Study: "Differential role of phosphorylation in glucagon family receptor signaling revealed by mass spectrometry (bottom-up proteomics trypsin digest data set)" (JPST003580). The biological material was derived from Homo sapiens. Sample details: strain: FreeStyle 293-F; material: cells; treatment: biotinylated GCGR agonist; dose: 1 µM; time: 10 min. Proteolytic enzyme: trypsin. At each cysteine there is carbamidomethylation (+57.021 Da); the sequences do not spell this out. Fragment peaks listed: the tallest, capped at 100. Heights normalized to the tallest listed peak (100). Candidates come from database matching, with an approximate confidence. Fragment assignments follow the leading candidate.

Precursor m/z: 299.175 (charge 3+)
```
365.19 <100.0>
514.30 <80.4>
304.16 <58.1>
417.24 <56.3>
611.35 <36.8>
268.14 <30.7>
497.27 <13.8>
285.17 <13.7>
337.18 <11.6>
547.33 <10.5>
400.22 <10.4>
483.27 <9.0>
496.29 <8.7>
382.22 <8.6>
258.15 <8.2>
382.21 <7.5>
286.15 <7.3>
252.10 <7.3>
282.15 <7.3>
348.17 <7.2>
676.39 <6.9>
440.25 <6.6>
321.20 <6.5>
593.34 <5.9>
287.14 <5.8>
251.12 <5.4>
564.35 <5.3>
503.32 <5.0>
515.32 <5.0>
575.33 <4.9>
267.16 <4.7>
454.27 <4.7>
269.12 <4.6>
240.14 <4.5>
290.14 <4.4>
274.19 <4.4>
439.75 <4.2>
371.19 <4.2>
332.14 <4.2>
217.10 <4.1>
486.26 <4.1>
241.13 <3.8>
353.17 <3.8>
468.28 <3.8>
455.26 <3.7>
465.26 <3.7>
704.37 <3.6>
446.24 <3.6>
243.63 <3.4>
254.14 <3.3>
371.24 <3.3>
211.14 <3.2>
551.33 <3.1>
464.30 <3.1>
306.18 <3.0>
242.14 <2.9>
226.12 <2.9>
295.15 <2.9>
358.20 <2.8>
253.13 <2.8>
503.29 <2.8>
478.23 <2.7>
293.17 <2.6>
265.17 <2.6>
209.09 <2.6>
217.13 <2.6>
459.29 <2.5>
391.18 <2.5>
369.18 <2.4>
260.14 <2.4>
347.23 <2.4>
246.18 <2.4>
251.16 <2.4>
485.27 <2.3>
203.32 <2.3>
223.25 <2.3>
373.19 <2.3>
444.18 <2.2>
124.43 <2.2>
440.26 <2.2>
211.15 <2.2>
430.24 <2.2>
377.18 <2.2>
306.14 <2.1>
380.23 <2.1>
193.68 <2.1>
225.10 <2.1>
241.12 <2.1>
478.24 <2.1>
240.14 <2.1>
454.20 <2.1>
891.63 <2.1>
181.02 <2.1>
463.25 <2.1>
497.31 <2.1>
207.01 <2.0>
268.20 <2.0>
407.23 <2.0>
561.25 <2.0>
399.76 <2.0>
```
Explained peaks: y(2) +ER 304.16; y(3) +L 417.24; y(4) +P 514.30; y(5) +P 611.35; y(5)^2 306.18; b(2) +QR 285.17; b(3) +P 382.22; b(4)^2 +P 240.14; y(2)-18 286.15; y(2)-17 287.14; y(3)-17 400.22; y(4)-18 496.29; y(4)-17 497.27; y(5)-18 593.34; b(2)-18 267.16; b(2)-17 268.14; b(3)-17 365.19; b(5)-17 575.33; b(6)-17 704.37; parent-18^3 293.17; internal-PL 211.14
First choice: QRPPLER (confidence 98%)
Mods: none; Calculated monoisotopic mass: 894.5035 Da; Matched intensity: 61%; Backbone bonds with an ion: 4 of 6; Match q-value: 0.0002; Protein match: RNA-binding protein FXR2 (FXR2, P51116)